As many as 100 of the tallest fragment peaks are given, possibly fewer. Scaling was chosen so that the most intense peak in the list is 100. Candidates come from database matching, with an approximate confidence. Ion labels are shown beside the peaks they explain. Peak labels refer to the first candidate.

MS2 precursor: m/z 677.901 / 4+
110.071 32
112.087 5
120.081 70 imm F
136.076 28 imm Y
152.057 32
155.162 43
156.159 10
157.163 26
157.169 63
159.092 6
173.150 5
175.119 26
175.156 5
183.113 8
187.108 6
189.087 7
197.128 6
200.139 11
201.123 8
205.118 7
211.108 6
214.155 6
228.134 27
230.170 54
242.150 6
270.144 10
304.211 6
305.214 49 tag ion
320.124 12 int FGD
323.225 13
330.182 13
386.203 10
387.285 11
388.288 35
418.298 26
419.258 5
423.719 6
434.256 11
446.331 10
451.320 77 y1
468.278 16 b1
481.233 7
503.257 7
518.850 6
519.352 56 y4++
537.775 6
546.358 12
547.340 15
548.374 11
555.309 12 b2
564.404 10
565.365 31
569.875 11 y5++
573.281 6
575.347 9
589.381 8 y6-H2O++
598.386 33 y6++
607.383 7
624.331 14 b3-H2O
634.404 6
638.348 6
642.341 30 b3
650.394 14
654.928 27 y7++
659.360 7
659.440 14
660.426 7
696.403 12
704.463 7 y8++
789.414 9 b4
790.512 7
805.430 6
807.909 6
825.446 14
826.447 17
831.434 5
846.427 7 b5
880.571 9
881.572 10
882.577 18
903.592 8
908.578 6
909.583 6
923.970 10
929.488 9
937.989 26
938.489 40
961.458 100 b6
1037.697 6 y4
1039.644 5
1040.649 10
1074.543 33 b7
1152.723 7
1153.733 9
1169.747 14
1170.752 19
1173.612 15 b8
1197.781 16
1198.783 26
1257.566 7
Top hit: [TMTpro]-YSSFGDLVQVLGTPGK[TMTpro]K[TMTpro] [0.99]
Modified residues: a TMTpro tag on the N-terminus, a TMTpro tag on K16 and a TMTpro tag on K17 | Chemical formula: C106[13C]21H205N23[15N]6O34 | Intensity explained: 37% | Cleavages seen: 14 of 16 | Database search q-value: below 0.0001 | Protein's organism: Homo sapiens | Precursor neutral mass: 2707.575 Da

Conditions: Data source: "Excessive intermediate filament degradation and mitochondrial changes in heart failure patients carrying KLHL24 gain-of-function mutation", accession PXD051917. This one is from Homo sapiens. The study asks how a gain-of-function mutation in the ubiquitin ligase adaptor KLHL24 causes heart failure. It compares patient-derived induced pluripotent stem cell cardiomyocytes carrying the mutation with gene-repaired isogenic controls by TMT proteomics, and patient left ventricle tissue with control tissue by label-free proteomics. The proteins were cleaved with trypsin. Which instrument and fragmentation? Orbitrap Exploris 480 and HCD.